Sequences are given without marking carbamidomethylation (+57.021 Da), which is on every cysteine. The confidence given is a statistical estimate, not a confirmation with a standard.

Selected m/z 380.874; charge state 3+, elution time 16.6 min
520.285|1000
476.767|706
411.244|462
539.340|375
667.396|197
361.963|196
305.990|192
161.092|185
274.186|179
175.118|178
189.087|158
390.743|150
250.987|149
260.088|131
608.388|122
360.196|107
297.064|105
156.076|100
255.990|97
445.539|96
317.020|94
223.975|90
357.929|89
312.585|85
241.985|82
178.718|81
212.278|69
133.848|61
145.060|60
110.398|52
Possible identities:
#1 TSGDLQKHVR (99%)
PTMs: none
Explained intensity: 67%
Source protein: Zinc finger protein 76 (ZNF76, P36508)
Order taken from the database: G3-D4
Annotated peaks: int(SG) = 145.060 | a2 = 161.092 | y1 = 175.118 | b2 = 189.087 | int(SGD) = 260.088 | y2 = 274.186 | y6^2+ = 390.743 | y3 = 411.244 | y8^2+ = 476.767 | y9^2+ = 520.285 | y4 = 539.340 | y5 = 667.396

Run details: Organism: Homo sapiens. Proteolysis: trypsin. Fragmentation type: HCD.